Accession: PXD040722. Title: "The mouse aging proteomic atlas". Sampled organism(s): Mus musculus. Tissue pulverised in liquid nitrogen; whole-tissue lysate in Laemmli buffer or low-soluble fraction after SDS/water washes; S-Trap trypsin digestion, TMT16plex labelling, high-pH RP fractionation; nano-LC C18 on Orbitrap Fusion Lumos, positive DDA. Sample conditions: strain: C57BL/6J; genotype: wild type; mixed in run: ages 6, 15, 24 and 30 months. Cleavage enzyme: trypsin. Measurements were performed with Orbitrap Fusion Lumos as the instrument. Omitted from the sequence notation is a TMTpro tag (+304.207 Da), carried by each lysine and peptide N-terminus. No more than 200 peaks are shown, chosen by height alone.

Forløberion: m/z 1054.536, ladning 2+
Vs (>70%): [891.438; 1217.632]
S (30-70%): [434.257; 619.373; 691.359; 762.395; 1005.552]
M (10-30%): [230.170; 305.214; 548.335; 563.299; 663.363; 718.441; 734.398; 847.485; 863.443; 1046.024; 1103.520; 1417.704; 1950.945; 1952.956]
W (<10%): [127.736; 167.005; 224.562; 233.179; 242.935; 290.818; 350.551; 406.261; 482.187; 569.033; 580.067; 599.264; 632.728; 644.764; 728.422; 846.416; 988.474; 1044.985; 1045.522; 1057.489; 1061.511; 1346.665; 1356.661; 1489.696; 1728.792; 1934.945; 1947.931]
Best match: EEQAEPDGTEVAD[Dehydrated]K
Reliability: good
Close rivals: none in contention
PTMs: dehydration on D13
Formula: C77[13C]14H144N18[15N]4O34
Theoretical neutral mass: 2107.0566 Da
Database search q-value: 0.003
Neutral mass: 2107.057 Da
Ions assigned: {"548.335": "y2", "619.373": "y3", "718.441": "y4", "847.485": "y5", "1005.552": "y7", "1217.632": "y9", "1346.665": "y10", "1417.704": "y11", "434.257": "b1", "563.299": "b2", "691.359": "b3", "762.395": "b4", "891.438": "b5", "1103.520": "b7", "1489.696": "b11", "406.261": "a1", "663.363": "a3", "734.398": "a4", "863.443": "a5", "1045.522": "prec-H2O++", "1046.024": "prec-NH3++", "599.264": "internal PDGTEV", "305.214": "tag ion"}